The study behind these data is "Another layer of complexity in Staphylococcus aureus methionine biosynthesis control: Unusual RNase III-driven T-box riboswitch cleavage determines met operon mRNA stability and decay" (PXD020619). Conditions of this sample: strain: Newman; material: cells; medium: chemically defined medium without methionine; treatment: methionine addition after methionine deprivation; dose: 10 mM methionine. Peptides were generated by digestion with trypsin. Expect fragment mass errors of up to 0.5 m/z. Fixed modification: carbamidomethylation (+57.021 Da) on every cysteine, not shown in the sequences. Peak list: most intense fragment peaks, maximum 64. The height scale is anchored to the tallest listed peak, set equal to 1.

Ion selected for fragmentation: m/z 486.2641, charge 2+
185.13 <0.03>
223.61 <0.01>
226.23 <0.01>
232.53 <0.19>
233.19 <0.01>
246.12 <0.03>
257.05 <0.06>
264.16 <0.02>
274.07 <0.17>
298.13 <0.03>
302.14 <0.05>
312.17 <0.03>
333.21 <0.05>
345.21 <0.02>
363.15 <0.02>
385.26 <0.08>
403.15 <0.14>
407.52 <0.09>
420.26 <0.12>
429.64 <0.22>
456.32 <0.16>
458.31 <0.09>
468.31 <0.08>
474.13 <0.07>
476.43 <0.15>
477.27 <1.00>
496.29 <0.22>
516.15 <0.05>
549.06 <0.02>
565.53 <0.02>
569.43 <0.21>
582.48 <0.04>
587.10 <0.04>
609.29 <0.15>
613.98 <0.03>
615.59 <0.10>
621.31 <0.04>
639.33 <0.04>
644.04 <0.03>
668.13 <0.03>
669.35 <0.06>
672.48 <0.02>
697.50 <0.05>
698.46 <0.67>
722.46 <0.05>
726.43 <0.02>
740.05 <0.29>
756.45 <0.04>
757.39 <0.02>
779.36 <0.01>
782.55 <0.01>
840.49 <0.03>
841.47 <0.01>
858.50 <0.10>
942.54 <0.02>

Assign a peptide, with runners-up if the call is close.
ICEIASLR[Label:13C(6)15N(4)] [near certain, 99%]

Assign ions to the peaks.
{"y1": 185.13, "y2": 298.13, "y4": 456.32, "y5": 569.43, "y6": 698.46, "y7": 858.50, "y7++": 429.64, "b2": 274.07, "b3": 403.15, "b4": 516.15, "y7-H2O": 840.49, "a2": 246.12, "parent-H2O++": 477.27}

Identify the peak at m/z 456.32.
Peak m/z 456.32 -> y4: the last 4 residues (ASLR), charge 1+.

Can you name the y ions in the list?
y1, y2, y4, y5, y6 and y7.